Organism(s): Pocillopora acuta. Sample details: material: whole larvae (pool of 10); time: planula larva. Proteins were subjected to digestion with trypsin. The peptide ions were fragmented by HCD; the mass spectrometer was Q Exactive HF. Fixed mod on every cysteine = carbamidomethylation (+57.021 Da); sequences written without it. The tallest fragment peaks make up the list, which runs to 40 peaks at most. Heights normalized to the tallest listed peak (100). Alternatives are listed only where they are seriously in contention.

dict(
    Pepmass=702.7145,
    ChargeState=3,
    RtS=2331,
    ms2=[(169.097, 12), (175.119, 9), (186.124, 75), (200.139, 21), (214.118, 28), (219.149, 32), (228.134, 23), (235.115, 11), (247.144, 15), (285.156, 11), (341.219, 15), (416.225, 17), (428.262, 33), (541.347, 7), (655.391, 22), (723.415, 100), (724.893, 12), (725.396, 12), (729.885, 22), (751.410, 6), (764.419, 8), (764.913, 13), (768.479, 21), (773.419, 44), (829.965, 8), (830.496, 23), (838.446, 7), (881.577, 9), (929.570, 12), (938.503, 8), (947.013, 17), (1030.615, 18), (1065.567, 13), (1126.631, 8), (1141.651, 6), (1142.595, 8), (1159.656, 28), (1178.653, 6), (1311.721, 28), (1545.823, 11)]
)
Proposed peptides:
1. NVAYLPHGQNMLLNLPVGR | 0.99
Mods: none; Elemental formula: C94H152N28O25S; Monoisotopic mass: 2105.1204 Da; Cleavages seen: 12 of 18; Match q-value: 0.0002; Precursor neutral mass: 2105.122 Da; Residues the ladder does not order: N1-V2, G8-Q9, N10-L12, P16-G18
Peak identities:
175.12  y1
428.26  y4
541.35  y5
655.39  y6
768.48  y7
1126.63  y10
1311.72  y12
724.89  y13 2+
1545.82  y14
773.42  y14 2+
829.97  y15 2+
947.01  y17 2+
214.12  b2
285.16  b3
764.91  y14-NH3 2+
938.50  y17-NH3 2+
186.12  a2
200.14  internal LN-CO
228.13  internal LN
341.22  internal LLN
725.40  y13 2+ isotope
Probably co-isolated: FVETVELQISLK/2 at m/z 703.40, with b2 247.14, y7 830.50, y8 929.57, y9 1030.62, y10 1159.66